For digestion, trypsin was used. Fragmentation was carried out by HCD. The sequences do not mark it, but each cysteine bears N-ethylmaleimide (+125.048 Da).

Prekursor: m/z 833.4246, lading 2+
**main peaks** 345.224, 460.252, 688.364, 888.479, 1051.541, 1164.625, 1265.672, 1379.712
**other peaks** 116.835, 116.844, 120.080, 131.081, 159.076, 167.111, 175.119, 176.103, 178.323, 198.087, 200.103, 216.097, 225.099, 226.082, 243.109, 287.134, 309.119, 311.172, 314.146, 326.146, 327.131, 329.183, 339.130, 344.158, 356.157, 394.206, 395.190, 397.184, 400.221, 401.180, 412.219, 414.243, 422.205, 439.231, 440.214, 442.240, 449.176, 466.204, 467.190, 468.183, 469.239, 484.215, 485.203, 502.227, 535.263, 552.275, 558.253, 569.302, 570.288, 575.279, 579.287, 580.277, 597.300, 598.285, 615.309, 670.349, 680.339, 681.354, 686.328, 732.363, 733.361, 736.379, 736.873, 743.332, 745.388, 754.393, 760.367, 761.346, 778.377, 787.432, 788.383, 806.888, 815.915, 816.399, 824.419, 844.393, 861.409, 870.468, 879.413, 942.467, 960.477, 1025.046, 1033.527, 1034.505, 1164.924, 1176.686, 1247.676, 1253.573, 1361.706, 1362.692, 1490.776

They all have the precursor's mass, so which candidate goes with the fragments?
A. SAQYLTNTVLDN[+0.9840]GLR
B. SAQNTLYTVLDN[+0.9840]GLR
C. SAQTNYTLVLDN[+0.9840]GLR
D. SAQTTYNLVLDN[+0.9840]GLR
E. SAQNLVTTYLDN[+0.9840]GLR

B, that is, SAQNTLYTVLDN[+0.9840]GLR.

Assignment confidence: very high, 99%
Assignments: y9 1051.541, y8 888.479, y10 1164.625, y3 345.224, y4 460.252, y6 688.364, y12 1379.712, y11 1265.672, y7 787.432, y5 575.279, b6-H2O 597.300, b5 502.227, y13-H2O^2+ 745.388, b5-H2O 484.215, internal-QN 243.109, a2 131.081, y12-NH3 1362.692, b2 159.076, precursor-H2O^2+ 824.419, b6 615.309, y1 175.119, y9-H2O 1033.527, b3 287.134, b4 401.180, b6-NH3 598.285, internal-QNT-H2O 326.146, internal-NT 216.097, b7-NH3 761.346, y12-H2O 1361.706, b5-NH3 485.203, internal-QNT 344.158, b9-H2O 960.477, b7-H2O 760.367, internal-NTL-H2O 311.172, y8-H2O 870.468, y11-H2O 1247.676, internal-NT-H2O 198.087, y4-H2O 442.240, y5-NH3 558.253, internal-AQN 314.146, b7 778.377, internal-NTL 329.183, b8-H2O 861.409, y12-H2O^2+ 681.354, b8 879.413, internal-AQ 200.103, y13^2+ 754.393, y9-NH3 1034.505, y6-H2O 670.349